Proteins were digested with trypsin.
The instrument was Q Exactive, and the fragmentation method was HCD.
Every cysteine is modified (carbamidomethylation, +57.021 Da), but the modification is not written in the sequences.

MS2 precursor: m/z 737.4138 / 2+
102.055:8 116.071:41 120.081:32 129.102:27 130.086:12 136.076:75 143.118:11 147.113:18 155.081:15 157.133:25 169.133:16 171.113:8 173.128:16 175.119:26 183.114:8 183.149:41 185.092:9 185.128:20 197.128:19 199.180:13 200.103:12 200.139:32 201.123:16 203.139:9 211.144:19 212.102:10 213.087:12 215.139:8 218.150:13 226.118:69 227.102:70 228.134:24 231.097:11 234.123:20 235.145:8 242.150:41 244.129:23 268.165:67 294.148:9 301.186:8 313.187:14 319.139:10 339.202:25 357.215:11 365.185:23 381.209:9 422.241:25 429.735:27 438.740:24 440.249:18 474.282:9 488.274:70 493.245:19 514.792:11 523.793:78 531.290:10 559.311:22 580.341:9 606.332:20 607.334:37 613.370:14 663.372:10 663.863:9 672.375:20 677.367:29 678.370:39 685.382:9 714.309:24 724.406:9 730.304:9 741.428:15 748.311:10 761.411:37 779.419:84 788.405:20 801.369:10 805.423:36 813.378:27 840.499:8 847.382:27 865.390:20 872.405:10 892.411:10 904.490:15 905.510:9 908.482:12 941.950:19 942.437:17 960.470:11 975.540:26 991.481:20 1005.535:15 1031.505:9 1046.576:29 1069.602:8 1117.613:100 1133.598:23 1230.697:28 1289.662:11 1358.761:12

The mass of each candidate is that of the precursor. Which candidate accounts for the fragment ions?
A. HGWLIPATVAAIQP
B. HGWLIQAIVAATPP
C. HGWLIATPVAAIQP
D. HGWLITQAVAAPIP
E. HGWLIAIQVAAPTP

C; HGWLIATPVAAIQP. A count of matched b and y ions gives 13 for A, 3 for B, 15 for C, 3 for D and 4 for E.

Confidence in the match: very high, 99%
Peak assignments: b11 (1117.613) | b7 (779.419) | b10++ (523.793) | y2-NH3 (227.102) | b9++ (488.274) | y2-H2O (226.118) | int. PVA (268.165) | int. VAA (242.150) | y1 (116.071) | b6 (678.370) | b5 (607.334) | b7-H2O (761.411) | b10 (1046.576) | b12 (1230.697) | b8-H2O++ (429.735) | b9 (975.540) | y3-H2O (339.202) | b8++ (438.740) | y2 (244.129) | b11++ (559.311) | int. AIQ (313.187) | b13 (1358.761) | b10-H2O++ (514.792) | y3 (357.215) | b7-H2O++ (381.209) | int. PVAAIQ (580.341)